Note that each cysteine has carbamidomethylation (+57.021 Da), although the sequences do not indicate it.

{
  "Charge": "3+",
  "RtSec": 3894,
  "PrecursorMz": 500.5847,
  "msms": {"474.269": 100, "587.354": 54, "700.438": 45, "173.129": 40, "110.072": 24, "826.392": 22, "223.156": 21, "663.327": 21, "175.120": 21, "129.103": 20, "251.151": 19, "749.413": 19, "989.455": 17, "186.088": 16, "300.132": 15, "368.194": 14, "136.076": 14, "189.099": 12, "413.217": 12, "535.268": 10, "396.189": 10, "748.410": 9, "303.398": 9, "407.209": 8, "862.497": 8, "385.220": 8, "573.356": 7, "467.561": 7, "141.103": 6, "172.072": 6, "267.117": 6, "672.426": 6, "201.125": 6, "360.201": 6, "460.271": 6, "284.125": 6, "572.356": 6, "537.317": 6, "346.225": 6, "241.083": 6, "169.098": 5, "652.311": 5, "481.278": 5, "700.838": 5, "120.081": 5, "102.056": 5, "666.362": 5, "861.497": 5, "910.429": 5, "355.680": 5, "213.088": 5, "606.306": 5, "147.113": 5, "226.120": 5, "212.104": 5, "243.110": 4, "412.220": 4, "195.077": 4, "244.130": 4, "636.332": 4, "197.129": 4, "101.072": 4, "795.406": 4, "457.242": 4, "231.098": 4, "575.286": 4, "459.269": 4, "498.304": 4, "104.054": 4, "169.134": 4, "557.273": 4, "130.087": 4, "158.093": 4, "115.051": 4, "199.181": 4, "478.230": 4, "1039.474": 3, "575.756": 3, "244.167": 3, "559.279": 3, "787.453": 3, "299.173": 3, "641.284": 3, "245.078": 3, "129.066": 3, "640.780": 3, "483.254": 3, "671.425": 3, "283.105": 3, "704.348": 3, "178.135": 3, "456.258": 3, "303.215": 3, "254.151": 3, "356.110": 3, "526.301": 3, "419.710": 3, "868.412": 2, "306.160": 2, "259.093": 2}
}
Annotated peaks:
101.07 Q immonium
104.05 M immonium
136.08 Y immonium
158.09 y(1)-NH3
169.13 a(2)
175.12 y(1)
197.13 b(2)
306.16 y(2)
407.21 y(3)
467.56 y(12)+++
535.27 y(4)
559.28 y(9)++
606.31 y(5)
652.31 y(11)++
663.33 y(6)
700.84 y(12)++
826.39 y(7)
989.46 y(8)
Sequence: VPADKYYGAQTMR
Probability correct: 99%
Modified residues: none
Formula: C66H102N18O20S
Monoisotopic mass: 1498.7238 Da
Error: +5.6 ppm
Share of listed intensity explained: 18%
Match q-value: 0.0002
Source protein: fumarate hydratase (Fum1, Q8SXM1)
Position in protein: 46-58
Organism: Drosophila melanogaster
Neutral mass: 1498.732 Da
Order taken from the database: A3-D4

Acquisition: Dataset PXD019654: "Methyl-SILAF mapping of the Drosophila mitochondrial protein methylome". Species sampled: Drosophila melanogaster. Digestion was done with trypsin. The technique used to fragment the peptides was HCD.